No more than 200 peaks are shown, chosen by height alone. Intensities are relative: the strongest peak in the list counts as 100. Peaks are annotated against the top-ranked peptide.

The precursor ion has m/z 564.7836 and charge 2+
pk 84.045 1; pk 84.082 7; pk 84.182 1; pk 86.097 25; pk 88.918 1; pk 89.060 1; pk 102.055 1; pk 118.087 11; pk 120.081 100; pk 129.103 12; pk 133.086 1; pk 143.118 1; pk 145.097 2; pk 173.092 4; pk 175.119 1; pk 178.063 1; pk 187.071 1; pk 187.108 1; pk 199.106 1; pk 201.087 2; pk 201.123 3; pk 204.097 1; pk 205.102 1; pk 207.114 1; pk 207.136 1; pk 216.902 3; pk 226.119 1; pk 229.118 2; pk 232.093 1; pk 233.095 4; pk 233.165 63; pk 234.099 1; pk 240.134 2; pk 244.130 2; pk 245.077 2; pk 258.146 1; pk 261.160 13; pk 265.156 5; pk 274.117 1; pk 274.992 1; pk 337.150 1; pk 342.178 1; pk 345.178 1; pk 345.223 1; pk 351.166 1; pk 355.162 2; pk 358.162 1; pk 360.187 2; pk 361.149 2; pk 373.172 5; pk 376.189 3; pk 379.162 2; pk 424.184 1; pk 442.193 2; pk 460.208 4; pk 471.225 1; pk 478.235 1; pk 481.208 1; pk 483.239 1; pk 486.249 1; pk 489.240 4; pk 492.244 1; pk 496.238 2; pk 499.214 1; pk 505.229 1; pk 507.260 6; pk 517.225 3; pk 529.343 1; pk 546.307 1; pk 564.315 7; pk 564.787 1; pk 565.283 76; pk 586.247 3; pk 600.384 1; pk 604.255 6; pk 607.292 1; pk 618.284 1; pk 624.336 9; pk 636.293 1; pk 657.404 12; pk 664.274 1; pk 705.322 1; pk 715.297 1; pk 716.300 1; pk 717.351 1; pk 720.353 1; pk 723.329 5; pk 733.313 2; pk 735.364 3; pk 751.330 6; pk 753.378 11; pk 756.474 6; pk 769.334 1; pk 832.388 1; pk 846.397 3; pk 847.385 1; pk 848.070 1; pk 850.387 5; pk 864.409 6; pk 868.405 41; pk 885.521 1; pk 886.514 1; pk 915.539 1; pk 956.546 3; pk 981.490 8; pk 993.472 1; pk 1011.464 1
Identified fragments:
118.087,y1
265.156,y2
496.238,y5
624.336,y6
753.378,y7
868.405,y8
981.490,y9
261.160,b2
376.189,b3
505.229,b4
720.353,b6
864.409,b8
478.235,y5-H2O
735.364,y7-H2O
850.387,y8-H2O
846.397,b8-H2O
847.385,b8-NH3
993.472,b9-H2O
233.165,a2
564.787,parent++
201.123,internal LD-CO
229.118,internal LD
232.093,internal SGS
240.134,internal EK-H2O
245.077,internal DE
258.146,internal EK
345.178,internal EKS
355.162,internal DEK-H2O
358.162,internal LDE
360.187,internal KSGS
373.172,internal DEK
379.162,internal SGSF
460.208,internal DEKS
84.045,Imm-E-H2O
84.082,Imm-K-NH3
86.097,Imm-L/I
102.055,Imm-E
120.081,Imm-F
Possible peptides: {"FLDEKSGSFV": "very high"}
PTMs: none | Elemental formula: C52H77N11O17 | Error: +2.4 ppm | Intensity explained: 63% | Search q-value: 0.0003 | Taxon: Homo sapiens | Measured neutral mass: 1127.553 Da

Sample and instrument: The sample comes from Homo sapiens. Experimental condition: extract: MHC class I immunoprecipitated peptides. Enzyme: none (no digestion step). Acquisition was done on orbitrap.